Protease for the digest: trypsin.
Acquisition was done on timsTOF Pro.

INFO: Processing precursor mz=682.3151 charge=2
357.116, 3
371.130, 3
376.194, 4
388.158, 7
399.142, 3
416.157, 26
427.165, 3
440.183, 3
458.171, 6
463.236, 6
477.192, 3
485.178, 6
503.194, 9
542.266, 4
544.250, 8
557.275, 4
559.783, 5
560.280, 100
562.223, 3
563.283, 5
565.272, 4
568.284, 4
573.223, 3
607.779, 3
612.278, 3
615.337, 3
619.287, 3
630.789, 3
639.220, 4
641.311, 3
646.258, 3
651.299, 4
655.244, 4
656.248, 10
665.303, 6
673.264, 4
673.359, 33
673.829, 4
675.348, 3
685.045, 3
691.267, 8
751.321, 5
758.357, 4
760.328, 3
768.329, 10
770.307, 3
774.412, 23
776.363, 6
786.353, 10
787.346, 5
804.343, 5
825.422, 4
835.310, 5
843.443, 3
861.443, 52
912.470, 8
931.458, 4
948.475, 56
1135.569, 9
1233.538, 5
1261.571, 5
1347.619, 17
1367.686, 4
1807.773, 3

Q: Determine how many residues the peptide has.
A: Its length is 12 residues.

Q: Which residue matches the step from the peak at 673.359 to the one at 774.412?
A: The step is 101.053; threonine (T) has residue mass 101.048 and matches it.

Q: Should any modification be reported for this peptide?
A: Nope.

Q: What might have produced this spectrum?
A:
* NDWSSTLPSSNR (99%)

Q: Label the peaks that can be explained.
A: 376.194 = y3+ | 388.158 = a3+ | 416.157 = b3+ | 485.178 = b4-H2O+ | 503.194 = b4+ | 542.266 = y5-H2O+ | 560.280 = y5+ | 673.264 = b6-H2O+ | 673.359 = y6+ | 691.267 = b6+ | 774.412 = y7+ | 861.443 = y8+ | 931.458 = y9-NH3+ | 948.475 = y9+

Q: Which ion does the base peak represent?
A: m/z 560.280 corresponds to y5+, i.e. the last 5 residues (PSSNR), charge 1+.